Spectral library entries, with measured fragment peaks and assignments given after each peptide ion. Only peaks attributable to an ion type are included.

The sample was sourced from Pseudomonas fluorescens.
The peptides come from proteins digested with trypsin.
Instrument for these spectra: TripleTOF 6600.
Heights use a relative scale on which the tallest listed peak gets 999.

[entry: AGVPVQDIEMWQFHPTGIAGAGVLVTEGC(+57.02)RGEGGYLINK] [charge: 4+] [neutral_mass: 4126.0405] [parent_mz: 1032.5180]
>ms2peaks
86.0967/61[imm(L/I)] 110.0713/27[imm(H)] 129.1022/44[y1-H2O] 136.0751/26[imm(Y)] 169.1343/195[int(VP-CO)]
197.1286/91[int(VP)] 228.1342/69[b3] 261.1572/68[y2] 325.1868/124[b4] 374.2368/39[y3]
440.2137/224[int(PVQD)] 487.3213/23[y4] 553.2971/117[int(PVQDI)] 682.3388/92[int(PVQDIE)] 764.4176/28[y7]
780.4271/34[b8] 1025.5233/27[y20^2+] 1073.5348/31[y30^3+] 1073.8655/66[y30^3+ iso1] 1313.6694/47[y26^2+]
1323.6472/89[y12] 1452.6978/36[y13] 1553.7377/163[y14] 2121.0623/29[y21] 2291.1804/30[y23]
2489.2766/771[y25] 2773.4133/56[y27] 3087.5027/38[y29] 3347.6111/385[y31] 3460.7249/255[y32]
3575.7268/562[y33] 3686.7820/124[y34-NH3] 3703.7932/789[y34] 3802.8713/144[y35] 3899.9114/816[y36]
4127.0449/999[precursor]
Reliability: 99%

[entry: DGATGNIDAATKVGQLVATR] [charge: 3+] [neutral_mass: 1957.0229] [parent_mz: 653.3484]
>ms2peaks
86.0970/100[imm(L/I)] 173.0563/106[b2] 244.0947/125[b3] 345.1411/68[b4] 446.2701/77[y4]
499.1797/42[b6-NH3] 559.3553/64[y5] 572.3353/31[y11^2+] 629.2874/54[b7] 687.4138/41[y6]
727.4100/58[y7-NH3] 744.4330/388[y7] 843.5058/259[y8] 971.5952/95[y9] 1072.6504/90[y10]
1143.6801/60[y11] 1214.7250/35[y12] 1329.7494/592[y13] 1442.8322/219[y14] 1556.8689/188[y15]
1613.8940/999[y16] 1714.9440/928[y17]
Reliability: 99%